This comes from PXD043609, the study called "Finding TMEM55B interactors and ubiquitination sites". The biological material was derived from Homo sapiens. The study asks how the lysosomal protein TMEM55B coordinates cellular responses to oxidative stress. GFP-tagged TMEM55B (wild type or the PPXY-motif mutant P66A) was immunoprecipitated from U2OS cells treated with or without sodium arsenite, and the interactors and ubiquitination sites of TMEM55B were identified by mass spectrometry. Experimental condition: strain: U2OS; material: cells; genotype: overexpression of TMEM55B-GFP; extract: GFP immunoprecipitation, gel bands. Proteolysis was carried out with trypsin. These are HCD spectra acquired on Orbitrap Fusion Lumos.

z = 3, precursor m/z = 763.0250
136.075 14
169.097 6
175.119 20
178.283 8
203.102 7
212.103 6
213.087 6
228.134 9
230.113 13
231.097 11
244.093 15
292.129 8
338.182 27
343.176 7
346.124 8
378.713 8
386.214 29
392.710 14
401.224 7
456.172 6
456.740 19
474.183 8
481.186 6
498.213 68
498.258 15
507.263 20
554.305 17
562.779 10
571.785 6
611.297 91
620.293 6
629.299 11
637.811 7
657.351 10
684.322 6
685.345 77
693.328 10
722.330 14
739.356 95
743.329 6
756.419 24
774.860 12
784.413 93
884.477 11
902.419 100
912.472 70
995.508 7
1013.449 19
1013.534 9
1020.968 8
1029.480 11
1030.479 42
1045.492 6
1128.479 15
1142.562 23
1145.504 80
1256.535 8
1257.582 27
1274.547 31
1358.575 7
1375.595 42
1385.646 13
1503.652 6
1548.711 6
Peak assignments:
- 175.119: y1
- 338.182: y2
- 498.213: y3
- 611.297: y4
- 739.356: y5
- 902.419: y6
- 1030.479: y7
- 1145.504: y8
- 1274.547: y9
- 1375.595: y10
- 1503.652: y11
- 1029.480: y16++
- 230.113: b2
- 386.214: b3
- 554.305: b5
- 685.345: b6
- 343.176: b6++
- 784.413: b7
- 392.710: b7++
- 912.472: b8
- 456.740: b8++
- 507.263: b9++
- 1142.562: b10
- 571.785: b10++
- 1257.582: b11
- 629.299: b11++
- 1385.646: b12
- 693.328: b12++
- 1548.711: b13
- 774.860: b13++
- 481.186: y3-NH3
- 722.330: y5-NH3
- 1013.449: y7-NH3
- 1128.479: y8-NH3
- 1256.535: y9-H2O
- 1358.575: y10-NH3
- 743.329: y11-H2O++
- 1020.968: y16-NH3++
- 212.103: b2-H2O
- 213.087: b2-NH3
- 995.508: b9-H2O
- 498.258: b9-H2O++
- 562.779: b10-H2O++
- 620.293: b11-H2O++
- 684.322: b12-H2O++
- 657.351: a6
- 756.419: a7
- 884.477: a8
- 169.097: int(PA)
- 203.102: int(TE-CO)
- 228.134: int(VQ)
- 231.097: int(TE)
- 244.093: int(DQ)
- 292.129: int(QY)
- 346.124: int(TED)
- 474.183: int(QTED)
- 136.075: immonium Y
Proposed peptide: TQRPAMVQTEDQYQLC(+57.02)YR
Reliability: 0.99
Calculated mass: 2286.0521 Da; Error: +0.5 ppm; Share of listed intensity explained: 96%; Backbone bonds with an ion: 15 of 17; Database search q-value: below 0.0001; Organism: Homo sapiens; Observed mass: 2286.053 Da